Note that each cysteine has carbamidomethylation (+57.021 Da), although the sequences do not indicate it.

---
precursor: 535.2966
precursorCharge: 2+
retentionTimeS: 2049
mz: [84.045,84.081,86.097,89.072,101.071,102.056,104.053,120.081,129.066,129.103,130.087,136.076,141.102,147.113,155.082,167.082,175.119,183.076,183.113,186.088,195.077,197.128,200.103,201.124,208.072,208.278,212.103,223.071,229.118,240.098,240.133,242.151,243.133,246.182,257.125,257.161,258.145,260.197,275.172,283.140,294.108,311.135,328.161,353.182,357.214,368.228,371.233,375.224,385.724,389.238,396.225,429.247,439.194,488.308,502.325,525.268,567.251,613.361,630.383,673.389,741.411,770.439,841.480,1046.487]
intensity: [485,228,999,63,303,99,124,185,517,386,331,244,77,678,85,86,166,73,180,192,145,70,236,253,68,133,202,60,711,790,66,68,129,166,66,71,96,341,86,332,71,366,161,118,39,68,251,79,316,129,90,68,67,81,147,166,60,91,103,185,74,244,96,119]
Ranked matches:
1. LDAPGQIEVK: secure, 99%
Precursor mass error: -2.7 ppm; Share of listed intensity explained: 49%; Bond coverage: 7 of 9; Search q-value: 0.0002; From protein: Tenascin C (TNC, A0ABI7X4E5); Precursor neutral mass: 1068.579 Da
Fragment matches:
y1: 147.113
y2: 246.182
y3: 375.224
y4: 488.308
y6: 673.389
y7: 770.439
y7(2+): 385.724
y8: 841.480
b2: 229.118
y1-H2O: 129.103
y1-NH3: 130.087
y3-H2O: 357.214
a2: 201.124
int. PGQ: 283.140
int. PGQI: 396.225
int. PGQIE: 525.268
Imm-E-H2O: 84.045
Imm-K-NH3: 84.081
Imm-L/I: 86.097
Imm-Q: 101.071
Imm-E: 102.056

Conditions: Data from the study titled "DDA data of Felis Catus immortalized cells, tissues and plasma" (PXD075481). The sample analysed here came from Felis catus. Tissue homogenized in 8 M urea, reduced (TCEP), alkylated (iodoacetamide), trypsin digested, C18 cleaned; nanoLC DDA on Q Exactive HF, mostly 4 h gradients, three replicate runs per tissue. Sample conditions: material: brain tissue; health: healthy. Protease for the digest: trypsin. Run on Q Exactive HF, fragmented with HCD.